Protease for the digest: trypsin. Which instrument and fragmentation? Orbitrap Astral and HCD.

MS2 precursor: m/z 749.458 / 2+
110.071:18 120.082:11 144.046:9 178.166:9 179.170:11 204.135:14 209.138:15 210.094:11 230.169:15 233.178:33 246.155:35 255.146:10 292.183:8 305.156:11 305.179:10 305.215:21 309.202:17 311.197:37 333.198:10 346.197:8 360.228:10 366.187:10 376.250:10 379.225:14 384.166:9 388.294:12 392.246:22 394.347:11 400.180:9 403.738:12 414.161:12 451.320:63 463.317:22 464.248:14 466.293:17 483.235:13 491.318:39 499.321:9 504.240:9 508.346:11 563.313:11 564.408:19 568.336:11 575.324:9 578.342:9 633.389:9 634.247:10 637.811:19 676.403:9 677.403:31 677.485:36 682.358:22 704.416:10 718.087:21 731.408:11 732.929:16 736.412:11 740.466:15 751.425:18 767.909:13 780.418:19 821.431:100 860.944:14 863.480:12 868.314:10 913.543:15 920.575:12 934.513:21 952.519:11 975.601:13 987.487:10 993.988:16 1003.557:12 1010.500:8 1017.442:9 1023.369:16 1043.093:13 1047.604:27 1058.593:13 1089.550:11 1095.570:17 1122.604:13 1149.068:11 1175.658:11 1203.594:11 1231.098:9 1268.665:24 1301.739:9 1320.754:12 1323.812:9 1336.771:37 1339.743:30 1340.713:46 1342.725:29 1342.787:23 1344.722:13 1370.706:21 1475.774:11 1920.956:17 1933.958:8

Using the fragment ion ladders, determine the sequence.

Precursor m/z = 749.458, charge = 2+, neutral mass = 1496.901 Da.

y ions: C-terminus first, starting mass water plus a proton (19.018):
y1 451.320: +432.302 = K(+304.21)
y2 564.408: +113.088 = L/I
y3 677.485: +113.077 = L/I
y5 920.575: +243.090 = tentatively D + Q, or E + N, or G + W, order unknown
What is left from the last y ion to MH+: 577.33 = tentatively C(+57.02) + L/I, or S + W, after taking off the terminal +304.21, order unknown

b-ion ladder, read starting at the N-terminus, from a single proton (1.007):
b1 392.246: +391.239 = S with the terminal +304.21
b2 491.318: +99.072 = V
b3 578.342: +87.024 = S
b5 821.431: +243.089 = tentatively D + Q, or E + N, or G + W, order unknown
b6 934.513: +113.082 = L/I
b7 1047.604: +113.091 = L/I
Step from the last b ion to MH+ less water: 432.29 = K(+304.21)

Together the steps give [+304.2071]-SVS<gap 243.089>LLK[+304.2071], with each open stretch written as its mass. L = Leu or Ile.

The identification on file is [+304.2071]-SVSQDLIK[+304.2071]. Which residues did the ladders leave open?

243.089 = QD (calculated 243.086)
The whole peptide comes to 1496.906 Da, against 1496.901 measured.

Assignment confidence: almost certain, 99%
Fragment assignments:
451.320: y1
564.408: y2
677.485: y3
920.575: y5
392.246: b1
491.318: b2
578.342: b3
821.431: b5
934.513: b6
1047.604: b7
463.317: a2
740.466: p-H2O++
305.215: whole tag